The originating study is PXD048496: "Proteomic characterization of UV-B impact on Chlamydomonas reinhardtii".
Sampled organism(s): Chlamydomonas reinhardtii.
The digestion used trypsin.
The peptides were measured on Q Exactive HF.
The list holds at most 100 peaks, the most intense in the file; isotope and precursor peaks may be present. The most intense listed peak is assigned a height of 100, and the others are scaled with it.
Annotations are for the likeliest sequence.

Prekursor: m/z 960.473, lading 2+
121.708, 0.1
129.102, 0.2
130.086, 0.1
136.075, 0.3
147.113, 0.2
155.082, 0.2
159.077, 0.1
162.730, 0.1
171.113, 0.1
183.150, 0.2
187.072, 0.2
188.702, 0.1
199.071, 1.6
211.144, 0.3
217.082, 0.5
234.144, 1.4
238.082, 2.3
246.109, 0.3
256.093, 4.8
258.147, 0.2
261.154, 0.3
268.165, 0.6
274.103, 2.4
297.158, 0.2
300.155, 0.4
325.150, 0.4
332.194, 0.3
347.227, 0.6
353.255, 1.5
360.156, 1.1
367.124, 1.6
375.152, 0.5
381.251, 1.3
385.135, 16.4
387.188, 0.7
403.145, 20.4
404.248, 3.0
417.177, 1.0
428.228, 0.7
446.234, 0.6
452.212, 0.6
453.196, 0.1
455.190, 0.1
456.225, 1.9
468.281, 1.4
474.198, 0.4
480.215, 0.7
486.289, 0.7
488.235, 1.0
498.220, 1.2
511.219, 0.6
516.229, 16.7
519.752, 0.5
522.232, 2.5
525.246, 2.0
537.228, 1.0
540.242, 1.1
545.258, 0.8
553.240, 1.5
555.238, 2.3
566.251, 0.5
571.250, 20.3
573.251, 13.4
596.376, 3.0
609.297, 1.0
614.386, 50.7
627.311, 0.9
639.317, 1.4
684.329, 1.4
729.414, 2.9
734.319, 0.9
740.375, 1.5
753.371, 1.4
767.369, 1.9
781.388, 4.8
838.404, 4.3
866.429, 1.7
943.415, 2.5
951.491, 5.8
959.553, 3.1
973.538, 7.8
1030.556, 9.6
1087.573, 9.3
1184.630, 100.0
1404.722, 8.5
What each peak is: 1184.630 y12; 614.386 y6; 403.145 b4; 571.250 internal-PGGPFD; 516.229 b5; 385.135 b4-H2O; 573.251 b6; 1030.556 y10; 1087.573 y11; 1404.722 y14; 973.538 y9; 256.093 b3-H2O; 404.248 y4; 596.376 y6-H2O; 729.414 y7; 274.103 b3; 555.238 b6-H2O; 456.225 internal-PGGPF; 199.071 internal-SE-H2O; 234.144 y2; 468.281 internal-PLGLS; 381.251 internal-PLGL; 498.220 b5-H2O; 360.156 internal-PFD; 417.177 internal-GPFD; 488.235 a5; 627.311 internal-PFDPLG; 545.258 a6; 387.188 internal-SELG; 268.165 internal-PLG; 347.227 y3; 375.152 a4; 217.082 internal-SE; 300.155 internal-ELG; 246.109 a3; 211.144 internal-PL; 136.075 Y immonium; 155.082 internal-PG; 147.113 y1; 129.102 y1-H2O; 183.150 internal-PL-CO; 187.072 b2; 171.113 internal-LG; 159.077 a2; 130.086 y1-NH3
Best match: [+27.9949]-GTSELGYPGGPFDPLGLSK
Probability: 85%
Theoretical neutral mass: 1918.9313 Da; From protein: Chlorophyll a-b binding protein, chloroplastic (LhcI-4, Q75VY7); Residues: 162-180; Order taken from the database: G1-T2, P11-F12, P14-L15